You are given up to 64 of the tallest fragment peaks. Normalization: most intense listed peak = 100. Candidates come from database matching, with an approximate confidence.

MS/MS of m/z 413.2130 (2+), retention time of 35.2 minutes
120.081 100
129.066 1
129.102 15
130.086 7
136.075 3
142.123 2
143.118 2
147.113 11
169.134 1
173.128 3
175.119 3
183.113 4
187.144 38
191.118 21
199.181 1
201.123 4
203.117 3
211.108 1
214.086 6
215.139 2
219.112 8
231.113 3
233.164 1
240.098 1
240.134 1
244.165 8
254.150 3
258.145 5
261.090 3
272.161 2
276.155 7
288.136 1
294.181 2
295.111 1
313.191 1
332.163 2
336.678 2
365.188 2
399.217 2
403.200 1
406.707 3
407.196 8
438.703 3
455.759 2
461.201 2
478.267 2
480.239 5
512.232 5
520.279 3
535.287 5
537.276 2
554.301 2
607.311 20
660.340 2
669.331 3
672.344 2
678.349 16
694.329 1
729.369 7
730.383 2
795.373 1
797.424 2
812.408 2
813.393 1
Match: FASLMEK (prob. 99%)
PTMs: none
Molecular formula: C37H60N8O11S
Precursor mass error: +1.5 ppm
Cleavages seen: 6 of 6
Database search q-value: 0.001
Species: Dicentrarchus labrax
Precursor neutral mass: 824.411 Da
Residues the ladder does not order: none
Peak labels:
ion	m/z
immonium F	120.081
y1-H2O+	129.102
y1-NH3+	130.086
y1+	147.113
internal-SL-CO	173.128
internal-SL-H2O	183.113
a2+	191.118
internal-SL	201.123
b2+	219.112
internal-ASL-H2O	254.150
y2-H2O+	258.145
internal-ME	261.090
internal-ASL	272.161
y2+	276.155
b3-H2O+	288.136
internal-SLM	332.163
internal-ASLM	403.200
y3+	407.196
y4+	520.279
y5+	607.311
y6-H2O+	660.340
y6+	678.349
Apparently also in the isolation window: TIFM[Oxidation]GHGPSFK (3+), giving b2+ 215.139, y2+ 294.181, y4+ 478.267, y5+ 535.287, y6+ 672.344, y7+ 729.369

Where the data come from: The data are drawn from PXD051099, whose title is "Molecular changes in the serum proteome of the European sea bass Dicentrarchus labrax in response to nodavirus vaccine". Origin (species): Dicentrarchus labrax. Conditions of this sample: material: blood serum. The protease used was trypsin. Note that the instrument was Orbitrap Exploris 480.